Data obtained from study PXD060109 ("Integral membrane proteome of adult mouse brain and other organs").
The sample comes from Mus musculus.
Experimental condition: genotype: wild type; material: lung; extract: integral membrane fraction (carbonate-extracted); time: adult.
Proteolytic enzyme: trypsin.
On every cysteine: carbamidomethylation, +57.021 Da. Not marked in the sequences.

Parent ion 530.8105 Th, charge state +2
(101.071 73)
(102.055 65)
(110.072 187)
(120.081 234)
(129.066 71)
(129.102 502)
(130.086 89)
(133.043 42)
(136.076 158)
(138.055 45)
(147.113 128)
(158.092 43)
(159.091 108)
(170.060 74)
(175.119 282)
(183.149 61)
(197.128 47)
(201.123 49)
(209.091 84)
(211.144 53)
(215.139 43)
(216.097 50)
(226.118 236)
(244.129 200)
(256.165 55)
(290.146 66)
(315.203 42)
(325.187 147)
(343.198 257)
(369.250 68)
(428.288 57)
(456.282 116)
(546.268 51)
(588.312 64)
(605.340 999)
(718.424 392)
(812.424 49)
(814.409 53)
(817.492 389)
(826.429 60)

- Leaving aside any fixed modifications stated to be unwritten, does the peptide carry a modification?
  Nope.

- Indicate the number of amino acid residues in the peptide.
  It contains 9 residues.

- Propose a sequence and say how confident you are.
  1) DKVIPLYGR 99%

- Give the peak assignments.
    136.076 Y immonium
  158.092 y1-17
  175.119 y1
  183.149 internal-IP-28
  211.144 internal-IP
  226.118 b2-18
  244.129 b2
  315.203 a3
  325.187 b3-18
  343.198 b3
  428.288 a4
  456.282 b4
  588.312 y5-17
  605.340 y5
  718.424 y6
  817.492 y7

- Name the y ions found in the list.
  y1, y5, y6 and y7.

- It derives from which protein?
  E3 ubiquitin-protein ligase RNF185 (Rnf185, Q91YT2), residues 86 to 94.

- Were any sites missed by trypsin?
  Total missed: 1 (after K2).

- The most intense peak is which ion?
  At m/z 605.340: y5, corresponding to the last 5 residues (PLYGR), charge 1+.